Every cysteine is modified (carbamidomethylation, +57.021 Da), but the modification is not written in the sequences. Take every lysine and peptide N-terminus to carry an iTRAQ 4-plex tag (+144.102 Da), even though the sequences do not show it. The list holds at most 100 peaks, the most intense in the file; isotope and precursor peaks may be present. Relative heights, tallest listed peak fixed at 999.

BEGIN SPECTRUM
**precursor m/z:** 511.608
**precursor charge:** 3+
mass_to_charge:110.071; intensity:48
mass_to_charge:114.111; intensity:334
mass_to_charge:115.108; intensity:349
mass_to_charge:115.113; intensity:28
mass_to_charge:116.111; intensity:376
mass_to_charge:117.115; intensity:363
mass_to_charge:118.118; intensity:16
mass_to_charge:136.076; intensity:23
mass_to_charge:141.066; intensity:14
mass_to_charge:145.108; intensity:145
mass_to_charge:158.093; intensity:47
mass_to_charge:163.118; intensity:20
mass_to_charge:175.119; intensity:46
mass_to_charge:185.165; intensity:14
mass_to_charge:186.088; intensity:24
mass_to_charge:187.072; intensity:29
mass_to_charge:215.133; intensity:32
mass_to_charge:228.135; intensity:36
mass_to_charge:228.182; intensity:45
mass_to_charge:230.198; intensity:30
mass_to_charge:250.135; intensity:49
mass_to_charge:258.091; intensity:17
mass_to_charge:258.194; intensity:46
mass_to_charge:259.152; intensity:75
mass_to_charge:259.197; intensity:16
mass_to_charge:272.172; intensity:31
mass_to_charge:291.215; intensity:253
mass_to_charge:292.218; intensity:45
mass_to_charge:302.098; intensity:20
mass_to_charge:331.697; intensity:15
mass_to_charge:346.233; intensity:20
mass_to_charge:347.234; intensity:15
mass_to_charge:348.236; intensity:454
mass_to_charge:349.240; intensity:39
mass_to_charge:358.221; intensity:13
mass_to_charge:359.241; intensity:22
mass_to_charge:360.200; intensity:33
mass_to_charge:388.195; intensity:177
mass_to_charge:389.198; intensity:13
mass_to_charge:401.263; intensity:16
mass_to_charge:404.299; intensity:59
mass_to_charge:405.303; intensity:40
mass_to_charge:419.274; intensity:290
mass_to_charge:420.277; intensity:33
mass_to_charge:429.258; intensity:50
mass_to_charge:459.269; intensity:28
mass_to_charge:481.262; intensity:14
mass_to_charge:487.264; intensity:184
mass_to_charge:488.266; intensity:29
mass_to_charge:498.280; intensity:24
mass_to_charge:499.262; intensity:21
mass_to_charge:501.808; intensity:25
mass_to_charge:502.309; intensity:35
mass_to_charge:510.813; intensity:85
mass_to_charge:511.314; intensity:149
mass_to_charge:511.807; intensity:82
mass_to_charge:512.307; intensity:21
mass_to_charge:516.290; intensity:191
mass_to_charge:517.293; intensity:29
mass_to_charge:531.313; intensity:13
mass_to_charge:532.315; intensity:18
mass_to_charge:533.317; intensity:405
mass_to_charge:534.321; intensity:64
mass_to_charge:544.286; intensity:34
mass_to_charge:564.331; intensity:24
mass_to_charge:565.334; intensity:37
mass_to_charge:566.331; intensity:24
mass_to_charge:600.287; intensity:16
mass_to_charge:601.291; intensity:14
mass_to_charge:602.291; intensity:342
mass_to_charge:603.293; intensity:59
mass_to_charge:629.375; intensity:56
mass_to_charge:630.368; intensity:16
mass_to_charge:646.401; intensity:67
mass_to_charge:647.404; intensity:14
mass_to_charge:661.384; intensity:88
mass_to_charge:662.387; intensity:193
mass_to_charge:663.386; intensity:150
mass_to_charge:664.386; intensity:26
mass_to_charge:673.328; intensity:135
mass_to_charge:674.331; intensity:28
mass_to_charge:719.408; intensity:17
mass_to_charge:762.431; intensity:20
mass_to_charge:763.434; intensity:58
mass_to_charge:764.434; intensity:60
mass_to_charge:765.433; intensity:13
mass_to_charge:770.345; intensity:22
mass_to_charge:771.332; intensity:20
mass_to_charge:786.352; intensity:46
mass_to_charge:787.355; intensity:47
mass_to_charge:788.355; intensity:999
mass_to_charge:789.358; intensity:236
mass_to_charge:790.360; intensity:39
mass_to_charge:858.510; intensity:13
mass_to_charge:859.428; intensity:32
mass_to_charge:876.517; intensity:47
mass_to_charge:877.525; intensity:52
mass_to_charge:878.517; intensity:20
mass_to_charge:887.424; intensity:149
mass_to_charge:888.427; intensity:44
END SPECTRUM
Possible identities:
1. NEVDADVINAGK: 0.99
Molecular formula: C59[13C]6H109N17[15N]2O23
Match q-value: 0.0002
Precursor neutral mass: 1531.802 Da
Order not fixed by the main ion series: none
Fragment matches:
reporter ion 114.111
reporter ion 115.108
reporter ion 115.113
reporter ion 116.111
reporter ion 117.115
reporter ion isotope 118.118
cleaved tag 145.108
internal NA-CO 158.093
internal NA 186.088
internal DA 187.072
internal IN 228.135
b1 259.152
y1 291.215
y1 isotope 292.218
internal DAD 302.098
y2 348.236
y2 isotope 349.240
a2 360.200
b2 388.195
b2 isotope 389.198
y3-H2O 401.263
y3 419.274
y3 isotope 420.277
a3 459.269
b3 487.264
b3 isotope 488.266
y4-NH3 516.290
y4-NH3 isotope 517.293
y4 533.317
y4 isotope 534.321
b4 602.291
b4 isotope 603.293
y5-NH3 629.375
y5 646.401
y5 isotope 647.404
b5 673.328
b5 isotope 674.331
b6-H2O 770.345
b6-NH3 771.332
b6 788.355
b6 isotope 789.358
b6 2nd isotope 790.360
a7 859.428
b7 887.424
b7 isotope 888.427

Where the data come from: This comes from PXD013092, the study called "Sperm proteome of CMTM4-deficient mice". Derived from Mus musculus. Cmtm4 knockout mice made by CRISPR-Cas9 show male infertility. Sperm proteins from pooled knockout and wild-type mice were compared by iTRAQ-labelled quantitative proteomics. Sample details: material: sperm; itraq mix: Cmtm4 knockout and wild type. Protease for the digest: trypsin. Instrument = Q Exactive.